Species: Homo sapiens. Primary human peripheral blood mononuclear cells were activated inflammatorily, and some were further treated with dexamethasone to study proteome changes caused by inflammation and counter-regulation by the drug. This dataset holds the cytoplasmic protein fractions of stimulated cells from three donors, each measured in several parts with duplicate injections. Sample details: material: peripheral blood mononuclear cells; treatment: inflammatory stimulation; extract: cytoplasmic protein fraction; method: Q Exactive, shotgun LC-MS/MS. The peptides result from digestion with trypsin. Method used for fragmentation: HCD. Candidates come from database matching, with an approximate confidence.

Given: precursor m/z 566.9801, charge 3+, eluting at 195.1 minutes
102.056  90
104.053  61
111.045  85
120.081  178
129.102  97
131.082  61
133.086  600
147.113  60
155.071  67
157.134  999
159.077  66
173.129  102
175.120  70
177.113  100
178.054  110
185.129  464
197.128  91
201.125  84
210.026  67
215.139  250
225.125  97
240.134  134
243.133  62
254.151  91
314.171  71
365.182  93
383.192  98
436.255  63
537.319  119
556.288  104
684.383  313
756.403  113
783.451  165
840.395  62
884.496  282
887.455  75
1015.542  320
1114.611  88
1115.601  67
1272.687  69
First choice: ALELGTVMTVFSFRK
Match confidence: 0.99
Molecular formula: C78H127N19O21S
Monoisotopic mass: 1697.9175 Da
Mass error: +0.6 ppm
Share of listed intensity explained: 66%
Source protein: 1-phosphatidylinositol 4,5-bisphosphate phosphodiesterase gamma-2 (PLCG2, P16885)
Protein positions: 21-35
Taxon: Homo sapiens
Precursor neutral mass: 1697.918 Da
Order not shown by the fragments: A1-L2, G5-T6, S12-R14
Annotated peaks:
102.056  90 <immonium E>
104.053  61 <immonium M>
111.045  85 <n/a>
120.081  178 <immonium F>
129.102  97 <y1-H2O+>
131.082  61 <internal-GT-CO>
133.086  600 <n/a>
147.113  60 <y1+>
155.071  67 <n/a>
157.134  999 <a2+>
159.077  66 <internal-GT>
173.129  102 <internal-TV-CO>
175.120  70 <n/a>
177.113  100 <n/a>
178.054  110 <n/a>
185.129  464 <b2+>
197.128  91 <n/a>
201.125  84 <internal-TV>
210.026  67 <n/a>
215.139  250 <internal-LE-CO>
225.125  97 <internal-LE-H2O>
240.134  134 <n/a>
243.133  62 <internal-LE>
254.151  91 <n/a>
314.171  71 <b3+>
365.182  93 <n/a>
383.192  98 <n/a>
436.255  63 <n/a>
537.319  119 <y4+>
556.288  104 <n/a>
684.383  313 <b7+>
756.403  113 <n/a>
783.451  165 <y6+>
840.395  62 <n/a>
884.496  282 <y7+>
887.455  75 <n/a>
1015.542  320 <b10+>
1114.611  88 <y9+>
1115.601  67 <n/a>
1272.687  69 <y11+>